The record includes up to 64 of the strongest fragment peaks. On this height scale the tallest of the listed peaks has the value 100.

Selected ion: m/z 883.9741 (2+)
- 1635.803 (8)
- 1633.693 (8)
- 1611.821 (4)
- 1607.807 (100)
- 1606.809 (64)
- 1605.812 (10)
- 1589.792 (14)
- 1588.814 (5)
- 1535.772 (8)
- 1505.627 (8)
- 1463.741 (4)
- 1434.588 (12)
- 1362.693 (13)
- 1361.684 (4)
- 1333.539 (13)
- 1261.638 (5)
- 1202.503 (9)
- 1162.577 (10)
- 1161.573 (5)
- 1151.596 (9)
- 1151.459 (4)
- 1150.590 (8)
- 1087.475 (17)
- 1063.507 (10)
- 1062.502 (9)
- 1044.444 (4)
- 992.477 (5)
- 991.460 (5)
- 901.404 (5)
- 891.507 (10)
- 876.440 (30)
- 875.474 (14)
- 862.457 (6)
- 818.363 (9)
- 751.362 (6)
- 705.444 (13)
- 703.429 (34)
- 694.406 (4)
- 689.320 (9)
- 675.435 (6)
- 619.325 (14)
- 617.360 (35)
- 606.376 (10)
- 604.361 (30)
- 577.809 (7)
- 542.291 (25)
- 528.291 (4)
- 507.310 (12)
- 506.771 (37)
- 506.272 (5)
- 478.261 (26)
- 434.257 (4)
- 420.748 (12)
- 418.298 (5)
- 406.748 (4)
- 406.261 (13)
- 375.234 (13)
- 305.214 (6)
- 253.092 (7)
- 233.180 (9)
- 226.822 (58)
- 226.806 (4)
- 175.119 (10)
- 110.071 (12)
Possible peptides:
1. [TMTpro]-TTVVADSGDIESIR (confidence 99%)
Mods: a TMTpro tag on the N-terminus
Calculated mass: 1765.9382 Da
Mass error: -2.6 ppm
Bond coverage: 9 of 13
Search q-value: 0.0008
Marked peaks:
- 1635.803 (8) unassigned
- 1633.693 (8) unassigned
- 1611.821 (4) unassigned
- 1607.807 (100) unassigned
- 1606.809 (64) unassigned
- 1605.812 (10) unassigned
- 1589.792 (14) unassigned
- 1588.814 (5) unassigned
- 1535.772 (8) unassigned
- 1505.627 (8) unassigned
- 1463.741 (4) unassigned
- 1434.588 (12) unassigned
- 1362.693 (13) unassigned
- 1361.684 (4) y13
- 1333.539 (13) unassigned
- 1261.638 (5) unassigned
- 1202.503 (9) unassigned
- 1162.577 (10) unassigned
- 1161.573 (5) y11
- 1151.596 (9) b9 13C
- 1151.459 (4) unassigned
- 1150.590 (8) b9
- 1087.475 (17) unassigned
- 1063.507 (10) y10 13C
- 1062.502 (9) y10
- 1044.444 (4) unassigned
- 992.477 (5) unassigned
- 991.460 (5) y9
- 901.404 (5) unassigned
- 891.507 (10) b6
- 876.440 (30) y8
- 875.474 (14) unassigned
- 862.457 (6) unassigned
- 818.363 (9) unassigned
- 751.362 (6) unassigned
- 705.444 (13) b4
- 703.429 (34) unassigned
- 694.406 (4) unassigned
- 689.320 (9) unassigned
- 675.435 (6) unassigned
- 619.325 (14) unassigned
- 617.360 (35) y5
- 606.376 (10) b3
- 604.361 (30) unassigned
- 577.809 (7) unassigned
- 542.291 (25) unassigned
- 528.291 (4) unassigned
- 507.310 (12) b2
- 506.771 (37) unassigned
- 506.272 (5) unassigned
- 478.261 (26) unassigned
- 434.257 (4) unassigned
- 420.748 (12) unassigned
- 418.298 (5) unassigned
- 406.748 (4) unassigned
- 406.261 (13) b1
- 375.234 (13) y3
- 305.214 (6) cleaved tag
- 253.092 (7) unassigned
- 233.180 (9) unassigned
- 226.822 (58) unassigned
- 226.806 (4) unassigned
- 175.119 (10) y1
- 110.071 (12) unassigned

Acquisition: Cleavage enzyme: trypsin. The experiment used Orbitrap Fusion Lumos as its mass spectrometer.